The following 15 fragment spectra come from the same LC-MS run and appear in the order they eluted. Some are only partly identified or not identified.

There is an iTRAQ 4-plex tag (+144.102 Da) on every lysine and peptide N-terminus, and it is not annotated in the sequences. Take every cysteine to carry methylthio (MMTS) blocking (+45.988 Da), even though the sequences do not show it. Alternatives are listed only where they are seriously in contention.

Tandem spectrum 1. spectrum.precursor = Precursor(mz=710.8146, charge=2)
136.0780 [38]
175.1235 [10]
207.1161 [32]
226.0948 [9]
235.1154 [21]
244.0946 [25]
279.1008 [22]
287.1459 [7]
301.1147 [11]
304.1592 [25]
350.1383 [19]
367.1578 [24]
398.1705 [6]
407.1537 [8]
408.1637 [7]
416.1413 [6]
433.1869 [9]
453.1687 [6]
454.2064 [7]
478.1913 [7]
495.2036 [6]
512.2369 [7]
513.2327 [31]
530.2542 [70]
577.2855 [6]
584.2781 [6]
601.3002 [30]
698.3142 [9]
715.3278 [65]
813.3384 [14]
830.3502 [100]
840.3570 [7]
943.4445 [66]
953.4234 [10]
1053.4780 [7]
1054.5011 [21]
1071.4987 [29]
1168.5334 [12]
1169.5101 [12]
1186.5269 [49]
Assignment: unidentified

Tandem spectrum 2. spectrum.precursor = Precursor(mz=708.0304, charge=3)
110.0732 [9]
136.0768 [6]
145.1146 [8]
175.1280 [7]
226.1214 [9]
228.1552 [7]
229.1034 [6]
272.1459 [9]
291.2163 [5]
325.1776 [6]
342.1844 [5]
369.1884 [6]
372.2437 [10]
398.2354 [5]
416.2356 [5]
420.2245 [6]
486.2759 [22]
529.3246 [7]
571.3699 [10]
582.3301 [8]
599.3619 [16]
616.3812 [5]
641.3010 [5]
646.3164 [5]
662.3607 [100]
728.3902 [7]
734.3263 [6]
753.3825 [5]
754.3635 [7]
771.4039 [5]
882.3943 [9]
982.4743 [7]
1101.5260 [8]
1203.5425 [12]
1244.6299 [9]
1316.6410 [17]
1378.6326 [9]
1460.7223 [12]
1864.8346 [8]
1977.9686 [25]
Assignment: LNNLQYNANRDPQVYR
Match probability: 90%
Ions assigned: 136.0768: imm. Y, 369.1884: int. RDP, 372.2437: b_2, 420.2245: y_3-NH3, 486.2759: b_3, 571.3699: a_4, 582.3301: b_4-NH3, 599.3619: b_4, 662.3607: y_5, 1101.5260: y_9-NH3, 1378.6326: y_11-NH3, 1460.7223: b_11

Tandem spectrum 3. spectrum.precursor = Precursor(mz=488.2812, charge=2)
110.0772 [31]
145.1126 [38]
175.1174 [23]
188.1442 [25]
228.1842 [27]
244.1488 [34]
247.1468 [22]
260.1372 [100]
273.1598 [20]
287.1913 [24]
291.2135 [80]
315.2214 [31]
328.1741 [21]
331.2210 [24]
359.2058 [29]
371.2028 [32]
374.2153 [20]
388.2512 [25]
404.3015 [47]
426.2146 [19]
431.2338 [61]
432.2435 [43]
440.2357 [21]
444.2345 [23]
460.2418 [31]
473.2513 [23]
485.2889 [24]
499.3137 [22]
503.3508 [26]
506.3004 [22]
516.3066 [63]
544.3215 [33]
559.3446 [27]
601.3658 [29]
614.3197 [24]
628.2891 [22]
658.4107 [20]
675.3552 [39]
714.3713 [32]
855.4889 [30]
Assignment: unknown

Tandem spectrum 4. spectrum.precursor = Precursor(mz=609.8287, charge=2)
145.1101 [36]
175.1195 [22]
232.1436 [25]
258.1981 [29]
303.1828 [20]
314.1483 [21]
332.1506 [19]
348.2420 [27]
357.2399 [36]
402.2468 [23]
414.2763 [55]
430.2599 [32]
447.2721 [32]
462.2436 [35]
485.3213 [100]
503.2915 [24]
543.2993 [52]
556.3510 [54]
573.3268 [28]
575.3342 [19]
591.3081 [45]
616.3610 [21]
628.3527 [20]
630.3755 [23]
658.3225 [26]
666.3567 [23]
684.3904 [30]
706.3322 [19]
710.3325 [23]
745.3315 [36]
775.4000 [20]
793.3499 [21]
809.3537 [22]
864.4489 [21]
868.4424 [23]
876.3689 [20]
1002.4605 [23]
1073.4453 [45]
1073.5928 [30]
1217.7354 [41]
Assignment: IWM[Oxidation]DPIAGR
Match probability: 65%
Other possibilities: anything else, probability 35%
Ions assigned: 145.1101: intact tag, 175.1195: y_1, 232.1436: y_2, 258.1981: b_1, 303.1828: y_3, 591.3081: b_3, 628.3527: y_6, 706.3322: b_4, 775.4000: y_7

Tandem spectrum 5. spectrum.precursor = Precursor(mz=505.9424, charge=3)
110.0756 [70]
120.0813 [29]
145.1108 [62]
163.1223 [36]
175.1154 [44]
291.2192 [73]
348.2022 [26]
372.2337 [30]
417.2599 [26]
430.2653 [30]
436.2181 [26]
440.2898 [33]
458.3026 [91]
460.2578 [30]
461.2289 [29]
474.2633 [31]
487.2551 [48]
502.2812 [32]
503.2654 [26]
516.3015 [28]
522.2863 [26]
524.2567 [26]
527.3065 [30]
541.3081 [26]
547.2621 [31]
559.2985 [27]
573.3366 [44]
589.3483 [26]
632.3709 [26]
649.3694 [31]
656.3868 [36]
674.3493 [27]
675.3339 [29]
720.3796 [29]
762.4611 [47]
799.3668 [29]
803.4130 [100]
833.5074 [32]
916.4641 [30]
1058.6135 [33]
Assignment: no reliable match

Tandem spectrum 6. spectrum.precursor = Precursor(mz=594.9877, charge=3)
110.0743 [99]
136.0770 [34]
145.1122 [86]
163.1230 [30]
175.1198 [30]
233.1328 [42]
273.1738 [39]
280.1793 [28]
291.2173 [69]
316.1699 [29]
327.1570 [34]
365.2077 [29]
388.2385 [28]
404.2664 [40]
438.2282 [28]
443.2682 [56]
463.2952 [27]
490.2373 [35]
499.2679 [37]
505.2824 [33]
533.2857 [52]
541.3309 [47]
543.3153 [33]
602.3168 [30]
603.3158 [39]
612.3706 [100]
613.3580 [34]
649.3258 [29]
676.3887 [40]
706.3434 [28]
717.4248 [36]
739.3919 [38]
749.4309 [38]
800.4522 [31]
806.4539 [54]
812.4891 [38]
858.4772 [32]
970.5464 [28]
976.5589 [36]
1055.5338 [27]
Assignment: none found

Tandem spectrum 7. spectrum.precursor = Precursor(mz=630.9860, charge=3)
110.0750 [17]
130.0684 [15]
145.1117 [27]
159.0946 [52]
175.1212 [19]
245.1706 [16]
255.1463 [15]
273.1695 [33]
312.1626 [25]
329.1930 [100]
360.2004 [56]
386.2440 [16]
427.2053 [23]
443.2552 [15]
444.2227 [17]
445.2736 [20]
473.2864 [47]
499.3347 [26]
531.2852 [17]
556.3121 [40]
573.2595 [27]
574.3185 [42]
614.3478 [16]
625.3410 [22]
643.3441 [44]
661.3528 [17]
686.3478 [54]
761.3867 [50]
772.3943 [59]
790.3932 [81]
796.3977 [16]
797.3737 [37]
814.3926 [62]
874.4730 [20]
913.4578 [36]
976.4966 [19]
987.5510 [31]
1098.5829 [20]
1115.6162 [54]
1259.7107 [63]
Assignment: unknown

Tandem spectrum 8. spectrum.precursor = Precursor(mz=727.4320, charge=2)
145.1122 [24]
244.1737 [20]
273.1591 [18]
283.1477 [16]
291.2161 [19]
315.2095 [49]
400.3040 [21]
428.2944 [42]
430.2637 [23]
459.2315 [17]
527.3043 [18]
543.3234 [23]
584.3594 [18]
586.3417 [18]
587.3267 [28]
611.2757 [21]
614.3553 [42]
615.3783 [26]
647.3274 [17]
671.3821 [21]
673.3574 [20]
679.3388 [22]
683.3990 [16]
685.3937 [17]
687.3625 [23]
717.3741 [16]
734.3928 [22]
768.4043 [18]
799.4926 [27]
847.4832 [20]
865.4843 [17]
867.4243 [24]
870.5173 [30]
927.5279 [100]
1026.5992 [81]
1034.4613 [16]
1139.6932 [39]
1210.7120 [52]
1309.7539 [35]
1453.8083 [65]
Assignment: VAIVGAGAAGIAIAR
Match probability: 90%
Ions assigned: 244.1737: b_1, 315.2095: b_2, 400.3040: a_3, 428.2944: b_3, 799.4926: y_9, 870.5173: y_10, 927.5279: y_11, 1026.5992: y_12, 1139.6932: y_13, 1210.7120: y_14

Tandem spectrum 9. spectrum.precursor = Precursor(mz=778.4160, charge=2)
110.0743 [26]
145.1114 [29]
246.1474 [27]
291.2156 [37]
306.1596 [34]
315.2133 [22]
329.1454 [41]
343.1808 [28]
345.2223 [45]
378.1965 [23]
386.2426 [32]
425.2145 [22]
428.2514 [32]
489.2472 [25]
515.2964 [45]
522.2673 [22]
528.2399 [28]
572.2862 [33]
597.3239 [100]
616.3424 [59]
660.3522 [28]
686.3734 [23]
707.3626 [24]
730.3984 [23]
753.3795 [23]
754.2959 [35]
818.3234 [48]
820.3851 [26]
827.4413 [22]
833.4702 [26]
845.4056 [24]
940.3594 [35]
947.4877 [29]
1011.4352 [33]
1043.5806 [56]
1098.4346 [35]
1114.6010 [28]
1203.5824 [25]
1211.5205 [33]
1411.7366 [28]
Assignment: unidentified

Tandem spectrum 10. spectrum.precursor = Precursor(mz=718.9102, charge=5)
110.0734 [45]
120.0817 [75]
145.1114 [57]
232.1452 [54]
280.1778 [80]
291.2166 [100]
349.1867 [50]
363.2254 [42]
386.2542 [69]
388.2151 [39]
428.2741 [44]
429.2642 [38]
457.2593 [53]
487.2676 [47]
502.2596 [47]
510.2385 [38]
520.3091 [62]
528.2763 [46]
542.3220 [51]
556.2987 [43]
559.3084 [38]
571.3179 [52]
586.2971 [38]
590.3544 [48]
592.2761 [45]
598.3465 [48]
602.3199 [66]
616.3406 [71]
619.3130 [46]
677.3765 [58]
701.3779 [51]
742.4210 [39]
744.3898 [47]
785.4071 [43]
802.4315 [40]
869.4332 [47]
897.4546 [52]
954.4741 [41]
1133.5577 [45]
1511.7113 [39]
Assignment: not identified

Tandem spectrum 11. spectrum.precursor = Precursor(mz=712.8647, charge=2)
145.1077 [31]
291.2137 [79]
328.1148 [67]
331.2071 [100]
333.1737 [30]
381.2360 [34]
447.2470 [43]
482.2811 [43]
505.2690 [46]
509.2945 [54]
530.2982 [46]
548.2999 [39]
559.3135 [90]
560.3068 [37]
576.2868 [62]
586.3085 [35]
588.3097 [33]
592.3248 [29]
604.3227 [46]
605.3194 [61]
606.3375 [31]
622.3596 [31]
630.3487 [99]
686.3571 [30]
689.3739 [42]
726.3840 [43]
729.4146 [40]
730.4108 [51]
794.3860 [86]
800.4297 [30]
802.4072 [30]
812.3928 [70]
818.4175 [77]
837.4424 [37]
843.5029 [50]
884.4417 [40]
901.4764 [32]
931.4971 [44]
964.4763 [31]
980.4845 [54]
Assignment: unknown

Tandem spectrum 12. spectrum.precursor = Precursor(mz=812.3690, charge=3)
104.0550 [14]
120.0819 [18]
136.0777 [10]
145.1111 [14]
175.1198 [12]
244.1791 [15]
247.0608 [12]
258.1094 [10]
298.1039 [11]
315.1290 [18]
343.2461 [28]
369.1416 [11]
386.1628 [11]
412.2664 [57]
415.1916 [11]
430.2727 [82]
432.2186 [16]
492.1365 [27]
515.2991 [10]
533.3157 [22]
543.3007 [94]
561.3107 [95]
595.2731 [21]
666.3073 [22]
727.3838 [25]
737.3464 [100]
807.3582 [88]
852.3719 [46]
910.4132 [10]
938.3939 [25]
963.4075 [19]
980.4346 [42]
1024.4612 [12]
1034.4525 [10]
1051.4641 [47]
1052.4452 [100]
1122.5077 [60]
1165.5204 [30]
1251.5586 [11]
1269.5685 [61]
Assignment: no confident match

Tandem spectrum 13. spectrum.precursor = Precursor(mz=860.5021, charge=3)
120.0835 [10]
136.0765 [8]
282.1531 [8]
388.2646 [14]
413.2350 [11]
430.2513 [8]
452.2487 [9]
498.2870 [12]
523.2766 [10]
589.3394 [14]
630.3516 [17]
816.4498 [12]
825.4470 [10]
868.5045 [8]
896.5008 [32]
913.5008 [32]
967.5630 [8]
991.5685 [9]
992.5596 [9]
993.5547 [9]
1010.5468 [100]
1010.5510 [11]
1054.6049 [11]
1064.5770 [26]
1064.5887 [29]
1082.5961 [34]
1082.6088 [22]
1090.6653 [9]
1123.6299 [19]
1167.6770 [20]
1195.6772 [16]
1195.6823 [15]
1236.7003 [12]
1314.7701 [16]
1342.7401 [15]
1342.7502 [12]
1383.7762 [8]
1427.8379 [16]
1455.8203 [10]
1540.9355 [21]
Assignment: ERLPGQAVSIFILPPSVAALAER picked at isotope +1
Match probability: 90%
Ions assigned: 413.2350: b_6^2, 430.2513: b_2, 452.2487: int. PPSVA, 498.2870: b_8^2, 589.3394: b_10-H2O^2, 630.3516: y_6, 816.4498: y_8, 868.5045: y_17-H2O^2, 896.5008: b_7, 913.5008: y_9, 1010.5510: y_10, 1054.6049: a_9, 1064.5887: b_9-H2O, 1082.6088: b_9, 1123.6299: y_11, 1195.6823: b_10, 1342.7502: b_11, 1383.7762: y_13, 1427.8379: a_12, 1455.8203: b_12

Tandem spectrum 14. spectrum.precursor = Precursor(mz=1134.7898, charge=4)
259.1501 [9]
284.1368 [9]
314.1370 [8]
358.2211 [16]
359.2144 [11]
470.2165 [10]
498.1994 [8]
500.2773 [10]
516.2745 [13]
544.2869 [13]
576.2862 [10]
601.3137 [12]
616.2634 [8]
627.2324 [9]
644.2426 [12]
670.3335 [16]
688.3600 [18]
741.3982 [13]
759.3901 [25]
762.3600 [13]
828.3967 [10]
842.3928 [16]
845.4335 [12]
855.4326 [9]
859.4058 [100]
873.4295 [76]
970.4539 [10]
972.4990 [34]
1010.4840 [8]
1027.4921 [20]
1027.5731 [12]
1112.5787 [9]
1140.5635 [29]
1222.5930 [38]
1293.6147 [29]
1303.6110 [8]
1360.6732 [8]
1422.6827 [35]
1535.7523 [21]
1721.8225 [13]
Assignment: NVWGSANPGLYGTTYTNSGSPDTSNEWIEASYLPWWNTR
Match probability: 90%
Organism: Acidithiobacillus ferrooxidans
Ions assigned: 259.1501: b_1, 284.1368: int. PW, 358.2211: b_2, 470.2165: int. PWW, 544.2869: b_3, 576.2862: y_4, 601.3137: b_4, 670.3335: b_5-H2O, 688.3600: b_5, 759.3901: b_6, 762.3600: y_5, 842.3928: y_6-NH3, 845.4335: a_7, 855.4326: b_7-H2O, 859.4058: y_6, 873.4295: b_7, 972.4990: y_7, 1010.4840: b_9-NH3, 1027.4921: b_9, 1140.5635: b_10, 1222.5930: y_9, 1293.6147: y_10, 1360.6732: b_12, 1422.6827: y_11, 1535.7523: y_12, 1721.8225: y_13

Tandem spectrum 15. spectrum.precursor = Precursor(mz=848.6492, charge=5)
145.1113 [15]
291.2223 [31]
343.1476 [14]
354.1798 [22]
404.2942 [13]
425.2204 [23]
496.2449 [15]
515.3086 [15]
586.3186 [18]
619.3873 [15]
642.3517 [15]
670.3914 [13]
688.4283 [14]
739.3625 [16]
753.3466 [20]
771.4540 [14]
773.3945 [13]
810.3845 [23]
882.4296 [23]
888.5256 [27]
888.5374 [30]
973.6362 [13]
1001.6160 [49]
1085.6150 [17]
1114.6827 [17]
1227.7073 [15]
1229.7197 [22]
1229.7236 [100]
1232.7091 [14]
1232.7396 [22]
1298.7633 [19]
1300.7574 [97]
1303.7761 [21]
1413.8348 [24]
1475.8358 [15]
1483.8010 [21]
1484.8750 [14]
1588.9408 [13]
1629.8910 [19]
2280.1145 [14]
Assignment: unknown

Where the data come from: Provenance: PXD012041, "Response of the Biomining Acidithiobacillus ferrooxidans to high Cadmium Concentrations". The specimen is from Acidithiobacillus ferrooxidans ATCC 53993. The study asks how the biomining acidophile Acidithiobacillus ferrooxidans ATCC 53993 copes with high cadmium concentrations. Cells grown without cadmium, cells adapted to 100 mM CdSO4 and cells given a 60 min shock in 75 mM CdSO4 were compared by iTRAQ 4-plex quantitative proteomics. The three labelled samples were pooled into one mix, which was injected three times as technical replicates. enzyme=trypsin. The spectra were recorded on TripleTOF 5600.